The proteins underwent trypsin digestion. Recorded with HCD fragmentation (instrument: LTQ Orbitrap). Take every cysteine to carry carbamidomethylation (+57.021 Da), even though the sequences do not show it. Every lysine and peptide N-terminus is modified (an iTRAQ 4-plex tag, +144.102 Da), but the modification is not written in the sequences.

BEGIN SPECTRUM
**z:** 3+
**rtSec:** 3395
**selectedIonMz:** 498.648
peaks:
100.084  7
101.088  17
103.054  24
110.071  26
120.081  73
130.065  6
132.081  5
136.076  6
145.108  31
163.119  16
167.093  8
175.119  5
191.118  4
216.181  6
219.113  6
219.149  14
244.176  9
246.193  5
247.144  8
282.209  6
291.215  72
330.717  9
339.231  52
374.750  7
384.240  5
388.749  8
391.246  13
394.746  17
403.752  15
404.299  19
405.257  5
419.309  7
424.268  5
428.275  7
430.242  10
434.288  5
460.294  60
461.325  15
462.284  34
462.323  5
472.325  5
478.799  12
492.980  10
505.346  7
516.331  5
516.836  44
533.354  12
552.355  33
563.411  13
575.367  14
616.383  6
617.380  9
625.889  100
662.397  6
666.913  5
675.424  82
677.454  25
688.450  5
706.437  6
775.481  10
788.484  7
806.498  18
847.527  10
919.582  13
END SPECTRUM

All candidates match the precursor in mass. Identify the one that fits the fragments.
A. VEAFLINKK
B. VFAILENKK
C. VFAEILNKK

B, which is VFAILENKK. A count of matched b and y ions gives 7 for A, 17 for B and 11 for C.

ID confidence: 99%
Fragment annotation: y1 (291.215), y2 (563.411), y2^2+ (282.209), y3 (677.454), y3^2+ (339.231), y4 (806.498), y4^2+ (403.752), y5 (919.582), y5^2+ (460.294), y6^2+ (516.836), y7^2+ (552.355), y8^2+ (625.889), b1 (244.176), b2 (391.246), b3 (462.284), b4 (575.367), b5 (688.450), y3-17^2+ (330.717), y4-18 (788.484), y4-18^2+ (394.746), y8-17^2+ (617.380), a1 (216.181), a3 (434.288), p-17^3+ (492.980), internal-FA-28 (191.118), internal-FA (219.113), immonium F (120.081), intact tag (145.108)